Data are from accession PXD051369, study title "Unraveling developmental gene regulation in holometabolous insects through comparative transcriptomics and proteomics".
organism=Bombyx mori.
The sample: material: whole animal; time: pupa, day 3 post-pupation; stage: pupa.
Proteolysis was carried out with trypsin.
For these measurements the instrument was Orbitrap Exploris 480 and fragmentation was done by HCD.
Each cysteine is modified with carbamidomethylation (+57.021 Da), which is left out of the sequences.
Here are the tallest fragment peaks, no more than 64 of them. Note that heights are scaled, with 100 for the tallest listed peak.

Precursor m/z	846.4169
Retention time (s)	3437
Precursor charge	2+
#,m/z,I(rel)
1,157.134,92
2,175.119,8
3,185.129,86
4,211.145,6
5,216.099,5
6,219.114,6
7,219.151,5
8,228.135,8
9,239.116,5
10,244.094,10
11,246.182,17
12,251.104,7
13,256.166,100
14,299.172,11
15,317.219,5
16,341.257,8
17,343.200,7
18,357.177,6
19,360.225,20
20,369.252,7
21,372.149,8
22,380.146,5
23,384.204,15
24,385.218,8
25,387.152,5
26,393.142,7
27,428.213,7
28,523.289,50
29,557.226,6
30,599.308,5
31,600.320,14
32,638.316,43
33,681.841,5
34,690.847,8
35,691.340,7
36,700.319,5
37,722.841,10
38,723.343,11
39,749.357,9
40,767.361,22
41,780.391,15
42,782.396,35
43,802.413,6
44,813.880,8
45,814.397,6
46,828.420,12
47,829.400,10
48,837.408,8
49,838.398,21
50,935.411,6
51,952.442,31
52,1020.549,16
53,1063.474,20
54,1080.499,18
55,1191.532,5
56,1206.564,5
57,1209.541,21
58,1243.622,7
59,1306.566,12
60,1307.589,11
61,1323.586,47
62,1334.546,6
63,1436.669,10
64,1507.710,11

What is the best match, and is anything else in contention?
AIAINEQNAEN(+0.98)YNVK, probability 0.99

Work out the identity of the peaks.
m/z 157.134: a2
m/z 185.129: b2
m/z 216.099: internal-NE-CO
m/z 228.135: internal-IN
m/z 244.094: internal-NE
m/z 246.182: y2
m/z 256.166: b3
m/z 299.172: internal-AIN
m/z 341.257: a4
m/z 343.200: y3-NH3
m/z 357.177: internal-INE
m/z 360.225: y3
m/z 369.252: b4
m/z 393.142: internal-N(+0.98)YN
m/z 428.213: internal-AINE
m/z 523.289: y4
m/z 638.316: y5
m/z 767.361: y6
m/z 837.408: parent-H2O²⁺
m/z 838.398: y7
m/z 935.411: y8-NH3
m/z 952.442: y8
m/z 1063.474: y9-NH3
m/z 1080.499: y9
m/z 1191.532: y10-H2O
m/z 1209.541: y10
m/z 1306.566: y11-NH3
m/z 1323.586: y11
m/z 1436.669: y12
m/z 1507.710: y13

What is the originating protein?
Putative cuticle protein (BmorCPH3, C0H6F9), residues 67 to 81.

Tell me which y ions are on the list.
y2, y3, y4, y5, y6, y7, y8, y9, y10, y11, y12 and y13.

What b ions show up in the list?
b2, b3 and b4.

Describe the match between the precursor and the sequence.
Calculated m/z: 846.4154; error: +1.8 ppm.